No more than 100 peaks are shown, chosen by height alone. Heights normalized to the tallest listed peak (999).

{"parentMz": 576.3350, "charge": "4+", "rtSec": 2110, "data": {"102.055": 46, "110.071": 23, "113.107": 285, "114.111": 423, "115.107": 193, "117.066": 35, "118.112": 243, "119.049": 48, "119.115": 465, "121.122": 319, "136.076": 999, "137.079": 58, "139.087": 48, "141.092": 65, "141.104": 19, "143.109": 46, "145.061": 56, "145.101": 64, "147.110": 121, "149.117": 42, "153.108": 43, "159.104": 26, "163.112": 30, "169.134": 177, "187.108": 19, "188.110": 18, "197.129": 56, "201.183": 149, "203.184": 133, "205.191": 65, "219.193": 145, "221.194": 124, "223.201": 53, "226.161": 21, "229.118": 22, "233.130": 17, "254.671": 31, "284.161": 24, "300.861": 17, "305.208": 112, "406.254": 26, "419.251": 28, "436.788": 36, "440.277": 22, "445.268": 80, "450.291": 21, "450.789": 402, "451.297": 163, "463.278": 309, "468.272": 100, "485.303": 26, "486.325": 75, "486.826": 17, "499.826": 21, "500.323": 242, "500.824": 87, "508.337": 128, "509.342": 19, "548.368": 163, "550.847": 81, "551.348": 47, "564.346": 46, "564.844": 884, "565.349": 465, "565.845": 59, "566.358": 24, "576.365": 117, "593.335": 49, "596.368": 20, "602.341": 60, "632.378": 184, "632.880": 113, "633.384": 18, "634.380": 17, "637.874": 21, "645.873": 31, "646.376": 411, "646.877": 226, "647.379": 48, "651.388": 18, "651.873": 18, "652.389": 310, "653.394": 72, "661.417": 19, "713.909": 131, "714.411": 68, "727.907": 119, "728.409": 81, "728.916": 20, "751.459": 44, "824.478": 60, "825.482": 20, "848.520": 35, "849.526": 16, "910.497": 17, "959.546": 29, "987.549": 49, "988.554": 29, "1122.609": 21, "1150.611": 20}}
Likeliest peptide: [iTRAQ8plex]-YK[iTRAQ8plex]VEYYPVSGGK[iTRAQ8plex]
Match confidence: 0.99
Modified residues: an iTRAQ 8-plex tag on the N-terminus, an iTRAQ 8-plex tag on K2 and an iTRAQ 8-plex tag on K12
Formula: C87[13C]21H168N23[15N]3O28
Monoisotopic mass: 2301.3137 Da
Precursor mass error: -1.2 ppm
Explained intensity: 68%
Bonds covered: 10 of 11
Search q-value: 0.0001
Measured neutral mass: 2301.311 Da
Residues whose order the peaks leave open: S9-G10
What each peak is: [(136.08, "imm. Y"), (564.84, "b4^2+"), (119.12, "reporter"), (565.35, "b4^2+ M+1"), (114.11, "reporter"), (646.38, "b5^2+"), (450.79, "b2^2+"), (121.12, "reporter"), (652.39, "y4"), (113.11, "reporter"), (118.11, "reporter"), (500.32, "b3^2+"), (646.88, "b5^2+ M+1"), (115.11, "reporter"), (169.13, "internal PV-CO"), (508.34, "y2"), (727.91, "b6^2+"), (305.21, "tag ion"), (468.27, "b1"), (500.82, "b3^2+ M+1"), (728.41, "b6^2+ M+1"), (653.39, "y4 M+1"), (824.48, "internal K[iTRAQ8plex]VEY"), (565.85, "b4^2+ M+2"), (137.08, "imm. Y M+1"), (145.06, "internal SG"), (197.13, "internal PV"), (647.38, "b5^2+ M+2"), (102.06, "imm. E"), (751.46, "y5"), (117.07, "internal SG-CO"), (254.67, "y2^2+"), (284.16, "internal PVS"), (229.12, "internal VE"), (440.28, "a1"), (226.16, "y1^2+"), (728.92, "b6^2+ M+2"), (825.48, "internal K[iTRAQ8plex]VEY M+1"), (509.34, "y2 M+1"), (661.42, "internal K[iTRAQ8plex]VE"), (187.11, "internal VS"), (634.38, "y4-H2O")]

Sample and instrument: The sample analysed here came from Capra hircus. Conditions of this sample: strain: Anhui white goat; material: ovary; itraq mix: prepubertal and pubertal ovaries. Peptides were generated by digestion with trypsin. Source instrument: Q Exactive HF.